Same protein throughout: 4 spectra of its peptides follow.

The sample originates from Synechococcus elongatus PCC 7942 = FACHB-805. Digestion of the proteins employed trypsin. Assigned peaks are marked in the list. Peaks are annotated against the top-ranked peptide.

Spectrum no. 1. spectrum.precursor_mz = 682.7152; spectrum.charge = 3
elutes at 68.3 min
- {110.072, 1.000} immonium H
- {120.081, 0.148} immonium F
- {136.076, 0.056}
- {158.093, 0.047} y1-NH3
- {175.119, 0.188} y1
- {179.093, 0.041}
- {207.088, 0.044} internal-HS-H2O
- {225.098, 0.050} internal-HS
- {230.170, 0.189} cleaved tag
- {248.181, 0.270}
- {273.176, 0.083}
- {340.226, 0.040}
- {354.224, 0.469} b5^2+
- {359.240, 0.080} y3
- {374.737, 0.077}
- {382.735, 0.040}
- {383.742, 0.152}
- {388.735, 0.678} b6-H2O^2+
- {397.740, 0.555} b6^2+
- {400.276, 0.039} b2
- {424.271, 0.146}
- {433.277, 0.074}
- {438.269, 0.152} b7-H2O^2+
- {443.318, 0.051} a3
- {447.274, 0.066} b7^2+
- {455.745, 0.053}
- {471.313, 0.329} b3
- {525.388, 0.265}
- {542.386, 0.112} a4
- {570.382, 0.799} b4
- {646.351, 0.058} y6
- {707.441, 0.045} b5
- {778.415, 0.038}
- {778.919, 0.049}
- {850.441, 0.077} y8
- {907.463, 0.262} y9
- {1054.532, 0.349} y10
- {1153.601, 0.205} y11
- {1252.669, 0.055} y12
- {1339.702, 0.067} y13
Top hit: [TMT6plex]-IGAVHSVVFGGFSAEALR (firm)

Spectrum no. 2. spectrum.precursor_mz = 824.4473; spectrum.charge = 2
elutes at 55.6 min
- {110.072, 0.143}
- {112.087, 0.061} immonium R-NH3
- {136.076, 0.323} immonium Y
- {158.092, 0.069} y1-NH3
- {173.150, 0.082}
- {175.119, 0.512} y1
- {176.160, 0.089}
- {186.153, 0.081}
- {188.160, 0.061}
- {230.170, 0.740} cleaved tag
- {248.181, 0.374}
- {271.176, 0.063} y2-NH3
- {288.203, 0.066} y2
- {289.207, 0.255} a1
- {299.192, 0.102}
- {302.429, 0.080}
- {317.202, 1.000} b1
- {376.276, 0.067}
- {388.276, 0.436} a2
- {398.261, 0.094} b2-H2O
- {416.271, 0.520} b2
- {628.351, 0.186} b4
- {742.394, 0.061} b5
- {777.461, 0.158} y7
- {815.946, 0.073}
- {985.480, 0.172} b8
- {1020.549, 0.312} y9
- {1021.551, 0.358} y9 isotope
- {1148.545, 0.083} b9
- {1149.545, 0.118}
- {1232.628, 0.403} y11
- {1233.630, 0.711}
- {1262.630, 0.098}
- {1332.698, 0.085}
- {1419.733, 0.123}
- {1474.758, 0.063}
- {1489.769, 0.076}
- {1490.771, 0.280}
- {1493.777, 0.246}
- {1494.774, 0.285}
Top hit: [TMT6plex]-SVPDNEGGYLVIR (firm)

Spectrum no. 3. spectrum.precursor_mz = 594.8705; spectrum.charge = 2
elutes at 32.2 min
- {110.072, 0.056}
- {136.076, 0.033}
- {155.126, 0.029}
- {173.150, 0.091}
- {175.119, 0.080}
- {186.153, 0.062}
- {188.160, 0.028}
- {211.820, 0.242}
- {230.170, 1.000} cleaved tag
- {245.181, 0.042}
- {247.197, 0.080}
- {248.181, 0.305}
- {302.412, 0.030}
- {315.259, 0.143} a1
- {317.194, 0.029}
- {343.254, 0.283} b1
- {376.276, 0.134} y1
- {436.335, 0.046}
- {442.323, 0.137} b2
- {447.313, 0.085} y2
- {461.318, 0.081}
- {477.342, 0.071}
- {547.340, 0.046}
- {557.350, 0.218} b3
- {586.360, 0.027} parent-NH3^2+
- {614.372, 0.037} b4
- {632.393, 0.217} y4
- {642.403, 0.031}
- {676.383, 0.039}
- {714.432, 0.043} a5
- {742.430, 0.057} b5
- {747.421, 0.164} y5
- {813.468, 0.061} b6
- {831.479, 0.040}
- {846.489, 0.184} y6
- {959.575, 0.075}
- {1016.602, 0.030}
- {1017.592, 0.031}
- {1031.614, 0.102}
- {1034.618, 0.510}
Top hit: [TMT6plex]-LVDGQAK[TMT6plex] (firm)

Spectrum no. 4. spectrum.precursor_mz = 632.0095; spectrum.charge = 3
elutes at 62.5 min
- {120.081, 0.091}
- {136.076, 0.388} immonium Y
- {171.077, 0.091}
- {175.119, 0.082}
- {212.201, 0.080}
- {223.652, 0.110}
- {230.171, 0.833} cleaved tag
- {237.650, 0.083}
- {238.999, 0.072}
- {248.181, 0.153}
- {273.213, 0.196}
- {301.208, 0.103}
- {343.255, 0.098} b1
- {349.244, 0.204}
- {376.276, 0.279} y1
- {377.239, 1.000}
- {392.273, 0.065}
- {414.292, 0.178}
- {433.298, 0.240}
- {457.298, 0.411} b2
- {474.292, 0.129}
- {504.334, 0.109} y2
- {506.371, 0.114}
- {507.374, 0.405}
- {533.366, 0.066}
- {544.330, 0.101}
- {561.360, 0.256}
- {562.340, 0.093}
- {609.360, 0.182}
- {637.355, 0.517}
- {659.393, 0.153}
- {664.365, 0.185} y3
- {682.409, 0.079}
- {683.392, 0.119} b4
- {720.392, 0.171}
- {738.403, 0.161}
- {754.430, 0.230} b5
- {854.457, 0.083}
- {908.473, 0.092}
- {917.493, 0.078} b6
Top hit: [TMT6plex]-INPEAYEALC[Carbamidomethyl]QK[TMT6plex] (firm)

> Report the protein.
Acetyl-coenzyme A synthetase (acsA, Q31NI7).

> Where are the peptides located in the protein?
INPEAYEALCQK (28-39), IGAVHSVVFGGFSAEALR (162-179), LVDGQAK (182-188), SVPDNEGGYLVIR (462-474).

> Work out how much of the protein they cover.
50 of 656 residues; coverage 8%.